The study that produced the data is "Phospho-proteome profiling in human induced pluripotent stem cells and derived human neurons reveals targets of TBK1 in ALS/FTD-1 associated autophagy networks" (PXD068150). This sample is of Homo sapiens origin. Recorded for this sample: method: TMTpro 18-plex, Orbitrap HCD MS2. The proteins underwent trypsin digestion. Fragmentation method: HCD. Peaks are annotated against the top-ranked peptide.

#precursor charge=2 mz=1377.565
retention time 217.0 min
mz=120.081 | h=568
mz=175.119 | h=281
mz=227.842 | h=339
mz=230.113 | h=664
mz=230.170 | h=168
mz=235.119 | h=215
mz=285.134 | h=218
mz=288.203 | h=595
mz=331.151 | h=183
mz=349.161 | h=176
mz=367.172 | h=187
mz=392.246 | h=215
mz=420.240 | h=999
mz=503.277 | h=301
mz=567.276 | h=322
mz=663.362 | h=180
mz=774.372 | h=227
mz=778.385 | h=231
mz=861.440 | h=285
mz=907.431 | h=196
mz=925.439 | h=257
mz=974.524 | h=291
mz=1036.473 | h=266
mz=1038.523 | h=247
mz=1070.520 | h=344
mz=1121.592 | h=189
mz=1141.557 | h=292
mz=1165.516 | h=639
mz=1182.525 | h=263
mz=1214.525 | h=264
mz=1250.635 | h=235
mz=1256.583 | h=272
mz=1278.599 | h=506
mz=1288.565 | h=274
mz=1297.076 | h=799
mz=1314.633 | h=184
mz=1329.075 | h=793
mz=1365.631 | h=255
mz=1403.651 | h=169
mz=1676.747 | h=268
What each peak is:
230.113 → y2
367.172 → y3
420.240 → b1
567.276 → b2
925.439 → b6
1038.523 → b7
1314.633 → b9
349.161 → y3-H2O
503.277 → b2-CH4SO
861.440 → b6-CH4SO
907.431 → b6-H2O
974.524 → b7-CH4SO
1121.592 → b8-CH4SO
1250.635 → b9-CH4SO
392.246 → a1
120.081 → imm F
Ranked matches:
1) (tmtpro)-DM(ox)PGGFLFEGLS(ph)DDEDDFHPN (fairly high, 90%)
Mods: a TMTpro tag on the N-terminus, oxidation on M2 and phosphorylation on S12 | Elemental formula: C111[13C]7H166N25[15N]2O45PS | Bond coverage: 7 of 20 | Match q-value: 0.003 | Precursor neutral mass: 2753.115 Da | Specificity: one end was not made by the enzyme | Order not fixed by the main ion series: P3-F6, F8-E9, G10-F18, P20-N21